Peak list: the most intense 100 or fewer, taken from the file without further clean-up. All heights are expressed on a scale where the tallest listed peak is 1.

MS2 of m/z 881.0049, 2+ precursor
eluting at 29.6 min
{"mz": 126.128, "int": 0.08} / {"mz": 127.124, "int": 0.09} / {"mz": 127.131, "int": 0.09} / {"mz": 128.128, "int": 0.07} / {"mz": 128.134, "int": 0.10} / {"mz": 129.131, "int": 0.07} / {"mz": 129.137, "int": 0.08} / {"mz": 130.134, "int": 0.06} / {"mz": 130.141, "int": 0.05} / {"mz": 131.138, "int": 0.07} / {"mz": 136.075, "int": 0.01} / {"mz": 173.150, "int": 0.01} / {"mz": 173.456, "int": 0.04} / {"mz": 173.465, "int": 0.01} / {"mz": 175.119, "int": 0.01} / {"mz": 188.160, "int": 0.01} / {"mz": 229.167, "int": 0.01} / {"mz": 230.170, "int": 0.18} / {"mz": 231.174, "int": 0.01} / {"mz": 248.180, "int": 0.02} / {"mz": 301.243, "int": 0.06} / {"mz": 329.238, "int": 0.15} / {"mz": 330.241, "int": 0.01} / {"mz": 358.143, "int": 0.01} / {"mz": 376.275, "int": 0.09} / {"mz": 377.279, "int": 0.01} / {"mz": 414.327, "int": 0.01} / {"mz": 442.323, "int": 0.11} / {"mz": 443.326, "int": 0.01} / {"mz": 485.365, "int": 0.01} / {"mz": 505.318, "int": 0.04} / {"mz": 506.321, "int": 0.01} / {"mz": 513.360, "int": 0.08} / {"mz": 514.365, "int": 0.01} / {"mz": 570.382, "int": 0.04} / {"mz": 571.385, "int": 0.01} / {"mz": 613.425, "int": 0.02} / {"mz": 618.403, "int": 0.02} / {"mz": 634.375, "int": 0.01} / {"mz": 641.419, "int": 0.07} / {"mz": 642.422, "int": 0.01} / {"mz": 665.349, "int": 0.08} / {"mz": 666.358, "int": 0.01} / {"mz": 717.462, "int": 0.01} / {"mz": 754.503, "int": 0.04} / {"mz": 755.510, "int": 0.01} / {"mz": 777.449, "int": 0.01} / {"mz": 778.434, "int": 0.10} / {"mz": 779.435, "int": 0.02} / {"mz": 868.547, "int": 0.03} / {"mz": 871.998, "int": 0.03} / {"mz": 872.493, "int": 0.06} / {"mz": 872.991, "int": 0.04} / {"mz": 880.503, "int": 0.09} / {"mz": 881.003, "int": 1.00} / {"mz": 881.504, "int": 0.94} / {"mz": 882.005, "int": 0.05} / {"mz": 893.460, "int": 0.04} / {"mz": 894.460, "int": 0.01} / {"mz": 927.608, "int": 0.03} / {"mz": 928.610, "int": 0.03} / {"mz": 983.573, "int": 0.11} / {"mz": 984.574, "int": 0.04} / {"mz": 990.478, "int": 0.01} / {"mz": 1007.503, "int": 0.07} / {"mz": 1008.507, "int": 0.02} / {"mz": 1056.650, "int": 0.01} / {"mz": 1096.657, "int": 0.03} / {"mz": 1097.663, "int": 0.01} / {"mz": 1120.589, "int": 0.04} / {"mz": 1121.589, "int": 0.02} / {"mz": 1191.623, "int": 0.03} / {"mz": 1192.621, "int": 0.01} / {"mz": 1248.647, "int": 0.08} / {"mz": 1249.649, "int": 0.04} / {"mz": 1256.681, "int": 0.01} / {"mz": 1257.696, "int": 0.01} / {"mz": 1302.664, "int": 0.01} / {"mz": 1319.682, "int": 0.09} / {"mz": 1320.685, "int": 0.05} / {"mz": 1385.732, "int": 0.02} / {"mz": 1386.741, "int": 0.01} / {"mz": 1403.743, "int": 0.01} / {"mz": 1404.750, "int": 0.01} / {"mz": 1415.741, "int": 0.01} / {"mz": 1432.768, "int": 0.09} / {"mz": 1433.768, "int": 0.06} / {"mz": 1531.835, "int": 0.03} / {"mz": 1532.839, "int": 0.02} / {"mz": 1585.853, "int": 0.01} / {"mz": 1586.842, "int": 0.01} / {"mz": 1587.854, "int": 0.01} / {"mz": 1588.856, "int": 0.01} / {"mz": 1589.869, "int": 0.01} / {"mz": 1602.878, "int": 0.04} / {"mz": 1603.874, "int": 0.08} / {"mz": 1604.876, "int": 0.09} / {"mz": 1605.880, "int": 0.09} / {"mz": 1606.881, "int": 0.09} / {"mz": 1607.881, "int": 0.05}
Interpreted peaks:
- 376.275: y_1
- 505.318: y_2
- 665.349: y_3
- 778.434: y_4
- 893.460: y_5
- 1007.503: y_6
- 1120.589: y_7
- 1191.623: y_8
- 1248.647: y_9
- 1319.682: y_10
- 1432.768: y_11
- 329.238: b_1
- 442.323: b_2
- 513.360: b_3
- 570.382: b_4
- 641.419: b_5
- 754.503: b_6
- 868.547: b_7
- 983.573: b_8
- 1096.657: b_9
- 1256.681: b_10
- 1385.732: b_11
- 990.478: y_6-NH3
- 1302.664: y_10-NH3
- 1415.741: y_11-NH3
- 301.243: a_1
- 414.327: a_2
- 485.365: a_3
- 613.425: a_5
- 871.998: precursor-H2O^2
- 872.493: precursor-NH3^2
- 881.003: precursor^2
- 230.170: whole tag
- 126.128: reporter ion
- 127.124: reporter ion
- 127.131: reporter ion
- 128.128: reporter ion
- 128.134: reporter ion
- 129.131: reporter ion
- 129.137: reporter ion
- 130.134: reporter ion
- 130.141: reporter ion
- 131.138: reporter ion
- 231.174: whole tag M+1
- 330.241: b_1 M+1
- 377.279: y_1 M+1
- 443.326: b_2 M+1
- 506.321: y_2 M+1
- 514.365: b_3 M+1
- 571.385: b_4 M+1
- 642.422: b_5 M+1
- 666.358: y_3 M+1
- 755.510: b_6 M+1
- 779.435: y_4 M+1
- 872.991: precursor-NH3^2 M+1
- 881.504: precursor^2 M+1
- 882.005: precursor^2 M+2
- 894.460: y_5 M+1
- 984.574: b_8 M+1
- 1008.507: y_6 M+1
- 1097.663: b_9 M+1
- 1121.589: y_7 M+1
- 1192.621: y_8 M+1
- 1249.649: y_9 M+1
- 1320.685: y_10 M+1
- 1386.741: b_11 M+1
- 1433.768: y_11 M+1
Candidate peptides:
1. [+229.1629]-VLAGALNDIC[+57.0215]EK[+229.1629] (0.99)
Elemental formula: C71[13C]8H135N17[15N]2O23S
Monoisotopic mass: 1759.9908 Da
Mass error: +2.5 ppm
Share of listed intensity explained: 85%
From protein: Dynein axonemal heavy chain 7 (DNAH7, Q8WXX0)
Organism: Homo sapiens
Order not fixed by the main ion series: none

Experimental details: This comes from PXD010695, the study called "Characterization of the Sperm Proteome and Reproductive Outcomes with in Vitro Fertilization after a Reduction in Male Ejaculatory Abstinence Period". The material is from Homo sapiens. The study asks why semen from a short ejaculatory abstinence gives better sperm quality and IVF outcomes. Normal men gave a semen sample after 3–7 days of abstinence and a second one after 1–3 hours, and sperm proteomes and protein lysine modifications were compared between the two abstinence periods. The digesting enzyme was trypsin. Fragmentation was carried out by HCD, with Orbitrap Fusion as the instrument.